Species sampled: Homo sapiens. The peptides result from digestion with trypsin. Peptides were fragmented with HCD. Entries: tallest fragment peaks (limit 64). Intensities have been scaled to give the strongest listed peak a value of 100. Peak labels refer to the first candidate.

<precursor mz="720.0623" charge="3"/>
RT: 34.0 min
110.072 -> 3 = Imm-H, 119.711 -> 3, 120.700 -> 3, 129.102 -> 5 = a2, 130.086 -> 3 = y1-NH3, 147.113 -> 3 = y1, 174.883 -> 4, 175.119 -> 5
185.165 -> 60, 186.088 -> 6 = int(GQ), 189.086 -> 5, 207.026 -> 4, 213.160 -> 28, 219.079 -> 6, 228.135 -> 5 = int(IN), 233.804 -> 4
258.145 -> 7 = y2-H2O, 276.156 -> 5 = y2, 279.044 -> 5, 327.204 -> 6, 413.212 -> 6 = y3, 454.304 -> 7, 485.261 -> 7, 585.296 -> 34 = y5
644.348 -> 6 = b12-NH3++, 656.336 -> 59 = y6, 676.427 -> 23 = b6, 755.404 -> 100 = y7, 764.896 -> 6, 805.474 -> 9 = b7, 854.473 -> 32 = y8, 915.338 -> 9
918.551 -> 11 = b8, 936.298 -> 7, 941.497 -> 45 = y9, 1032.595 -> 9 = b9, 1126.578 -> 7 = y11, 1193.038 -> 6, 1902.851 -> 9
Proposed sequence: VGHRIIEINGQSVVATAHEK
Assignment confidence: high, 99%
Modifications: none
Calculated monoisotopic mass: 2157.1654 Da
Matched intensity: 67%
Backbone bonds with an ion: 12 of 19
From protein: Amyloid-beta A4 precursor protein-binding family A member 2 (APBA2, Q99767)
Species: Homo sapiens
Observed mass: 2157.165 Da